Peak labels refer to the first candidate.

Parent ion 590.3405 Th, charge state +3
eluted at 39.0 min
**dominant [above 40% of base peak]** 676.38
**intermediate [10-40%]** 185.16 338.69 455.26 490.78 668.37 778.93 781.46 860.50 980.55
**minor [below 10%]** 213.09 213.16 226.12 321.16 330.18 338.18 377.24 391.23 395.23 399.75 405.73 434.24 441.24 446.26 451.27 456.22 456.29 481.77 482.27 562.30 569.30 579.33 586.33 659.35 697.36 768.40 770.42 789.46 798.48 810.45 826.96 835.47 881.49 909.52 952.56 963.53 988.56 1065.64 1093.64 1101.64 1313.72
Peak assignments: y_2 +YR = 338.18 | y_3 +I = 451.27 | y_4 +Q = 579.33 | y_5 +P = 676.38 | y_5^2 = 338.69 | y_6 +L = 789.46 | y_6^2 = 395.23 | y_7 +A = 860.50 | y_8 +Q = 988.56 | y_9 +I = 1101.64 | y_11 +PD = 1313.72 | y_13^2 +SR = 778.93 | y_14^2 +L = 835.47 | b_2 +VL = 213.16 | b_4 +SR = 456.29 | b_6 +PD = 668.37 | b_7 +I = 781.46 | b_7^2 = 391.23 | b_8 +Q = 909.52 | b_8^2 = 455.26 | b_9 +A = 980.55 | b_9^2 = 490.78 | b_10 +L = 1093.64 | y_2-NH3 = 321.16 | y_3-NH3 = 434.24 | y_4-NH3 = 562.30 | y_5-NH3 = 659.35 | y_5-NH3^2 = 330.18 | y_13-NH3^2 = 770.42 | y_14-NH3^2 = 826.96 | b_8-H2O^2 = 446.26 | b_9-NH3 = 963.53 | b_9-H2O^2 = 481.77 | b_9-NH3^2 = 482.27 | a_2 = 185.16 | a_9 = 952.56 | a_10 = 1065.64 | int PD = 213.09 | int PQ = 226.12 | int SRPD = 456.22
Putative peptide: VLSRPDIQALPQIYR (0.99)
Modified residues: none | Precursor mass error: +0.1 ppm | Residues the ladder does not order: S3-R4, P5-D6, Y14-R15

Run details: The sample analysed here came from Thermochaetoides thermophila. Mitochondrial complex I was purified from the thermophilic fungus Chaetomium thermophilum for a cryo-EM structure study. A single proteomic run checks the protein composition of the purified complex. Conditions of this sample: material: purified mitochondrial complex I. Proteins were subjected to digestion with trypsin. Acquisition details: instrument Orbitrap Fusion Lumos, fragmentation HCD.